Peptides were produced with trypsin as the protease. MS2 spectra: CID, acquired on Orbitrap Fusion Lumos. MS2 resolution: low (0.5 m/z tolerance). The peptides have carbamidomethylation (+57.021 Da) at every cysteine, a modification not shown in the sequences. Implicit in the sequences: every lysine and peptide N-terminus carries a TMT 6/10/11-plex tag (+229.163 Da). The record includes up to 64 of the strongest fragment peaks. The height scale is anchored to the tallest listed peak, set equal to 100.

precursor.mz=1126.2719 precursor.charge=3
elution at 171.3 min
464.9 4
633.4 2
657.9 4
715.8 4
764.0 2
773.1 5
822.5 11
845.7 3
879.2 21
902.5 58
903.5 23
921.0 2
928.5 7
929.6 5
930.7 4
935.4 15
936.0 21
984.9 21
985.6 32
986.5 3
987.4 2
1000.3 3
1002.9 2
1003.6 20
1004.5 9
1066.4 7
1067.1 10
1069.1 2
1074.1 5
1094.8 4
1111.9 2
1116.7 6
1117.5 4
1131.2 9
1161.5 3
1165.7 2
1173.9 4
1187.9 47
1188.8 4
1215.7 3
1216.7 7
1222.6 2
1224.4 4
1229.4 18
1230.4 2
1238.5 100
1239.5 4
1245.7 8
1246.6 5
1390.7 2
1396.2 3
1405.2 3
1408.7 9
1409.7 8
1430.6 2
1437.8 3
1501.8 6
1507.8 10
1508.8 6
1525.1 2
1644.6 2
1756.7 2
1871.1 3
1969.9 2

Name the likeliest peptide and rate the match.
KPEDSPSDDDVLIVYELTPTAEQK (confidence 99%)

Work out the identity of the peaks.
1238.5: b18^2, 902.5: y6, 1187.9: b17^2, 903.5: y6 iso1, 879.2: b12^2, 984.9: b14^2, 1003.6: y7, 1229.4: b18-H2O^2 or b18-NH3^2, 935.4: b13^2, 822.5: b11^2, 1507.8: y11, 1408.7: y10, 1131.2: b16^2, 1004.5: y7 iso1, 1245.7: y9, 1409.7: y10 iso1, 928.5: b4, 1508.8: y11 iso1, 1116.7: y8, 929.6: b4 iso1, 773.1: b10^2, 1246.6: y9 iso1, 1117.5: y8 iso1, 657.9: b8^2, 464.9: b4^2, 1396.2: y23^2, 1390.7: y10-H2O, 633.4: y3

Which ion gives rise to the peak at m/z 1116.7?
m/z 1116.7 = y8; the last 8 residues (LTPTAEQK), charge 1+.